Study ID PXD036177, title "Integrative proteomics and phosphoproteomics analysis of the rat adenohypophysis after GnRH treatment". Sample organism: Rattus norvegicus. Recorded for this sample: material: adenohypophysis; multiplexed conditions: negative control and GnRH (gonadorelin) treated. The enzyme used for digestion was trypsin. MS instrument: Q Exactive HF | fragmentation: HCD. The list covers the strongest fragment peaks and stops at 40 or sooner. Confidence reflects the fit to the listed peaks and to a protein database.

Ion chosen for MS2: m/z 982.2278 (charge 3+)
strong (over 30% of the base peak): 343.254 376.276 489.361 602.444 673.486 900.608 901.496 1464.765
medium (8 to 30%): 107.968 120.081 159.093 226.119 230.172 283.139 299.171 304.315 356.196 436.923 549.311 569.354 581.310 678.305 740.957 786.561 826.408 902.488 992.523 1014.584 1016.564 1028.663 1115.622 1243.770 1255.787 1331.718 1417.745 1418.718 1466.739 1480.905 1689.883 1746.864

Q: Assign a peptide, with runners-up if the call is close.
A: [TMT6plex]-IPEFGQLTSFDPQGGLQNIAIIK[TMT6plex] (very high)

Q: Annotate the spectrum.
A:
* 120.08 = imm. F
* 226.12 = internal PQ
* 230.17 = intact tag
* 283.14 = internal PQG
* 299.17 = internal GQL
* 343.25 = b1+
* 356.20 = internal LQN
* 376.28 = y1+
* 489.36 = y2+
* 569.35 = b3+
* 602.44 = y3+
* 673.49 = y4+
* 740.96 = y12++
* 786.56 = y5+
* 900.61 = y6+
* 901.50 = b6+
* 1014.58 = b7+
* 1028.66 = y7+
* 1115.62 = b8+
* 1255.79 = y10+
* 1331.72 = b10-H2O+
* 1464.77 = b11+
* 1480.91 = y12+
* 1689.88 = b13+
* 1746.86 = b14+

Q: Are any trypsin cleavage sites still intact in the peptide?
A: No, none.

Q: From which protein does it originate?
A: Integral membrane protein alpha prechain (Q95572), residues 72 to 94 (not unique: other genes encoding it, 1).

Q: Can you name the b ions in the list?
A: b1, b3, b6, b7, b8, b11, b13 and b14.